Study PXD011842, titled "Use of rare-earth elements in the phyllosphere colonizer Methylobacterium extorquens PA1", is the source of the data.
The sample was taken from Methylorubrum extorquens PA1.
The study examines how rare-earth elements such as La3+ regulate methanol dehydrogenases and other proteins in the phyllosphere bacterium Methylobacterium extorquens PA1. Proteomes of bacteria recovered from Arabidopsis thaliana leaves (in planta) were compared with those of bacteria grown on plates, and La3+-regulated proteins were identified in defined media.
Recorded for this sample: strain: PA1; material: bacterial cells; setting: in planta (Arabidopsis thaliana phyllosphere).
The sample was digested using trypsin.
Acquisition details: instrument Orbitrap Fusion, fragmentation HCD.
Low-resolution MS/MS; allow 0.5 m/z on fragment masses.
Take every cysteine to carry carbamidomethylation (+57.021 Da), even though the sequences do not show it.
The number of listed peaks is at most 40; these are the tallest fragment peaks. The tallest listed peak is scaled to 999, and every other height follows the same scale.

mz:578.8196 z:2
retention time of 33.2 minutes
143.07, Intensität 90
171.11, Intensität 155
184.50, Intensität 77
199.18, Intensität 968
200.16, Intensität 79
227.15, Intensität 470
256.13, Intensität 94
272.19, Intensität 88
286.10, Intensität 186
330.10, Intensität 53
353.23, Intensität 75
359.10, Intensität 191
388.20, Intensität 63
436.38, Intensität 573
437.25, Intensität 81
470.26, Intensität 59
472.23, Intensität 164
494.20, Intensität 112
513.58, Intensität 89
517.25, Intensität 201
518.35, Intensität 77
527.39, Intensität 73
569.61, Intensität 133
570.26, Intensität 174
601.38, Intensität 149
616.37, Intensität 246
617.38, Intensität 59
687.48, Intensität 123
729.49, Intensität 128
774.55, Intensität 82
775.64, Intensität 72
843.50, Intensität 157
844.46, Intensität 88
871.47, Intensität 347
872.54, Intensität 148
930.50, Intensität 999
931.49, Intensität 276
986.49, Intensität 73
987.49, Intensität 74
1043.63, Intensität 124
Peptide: ILSGGQEISPR 0.99
Formula: C49H85N15O17 | Theoretical neutral mass: 1155.6248 Da | Share of listed intensity explained: 56% | Backbone bonds with an ion: 8 of 10 | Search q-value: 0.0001 | From protein: L,D-transpeptidase family protein (KEC54_08040, A0A1P8QIM4) | Protein positions: 262-272 | Taxon: Methylorubrum extorquens
Fragment assignments: a2 at 199.18; b2 at 227.15; y2 at 272.19; a3 at 286.10; b4-H2O at 353.23; y3 at 359.10; y4 at 472.23; parent-H2O++ at 569.61; y5 at 601.38; y6 at 729.49; y8 at 843.50; y8 isotope at 844.46; y9 at 930.50; y9 isotope at 931.49; y10 at 1043.63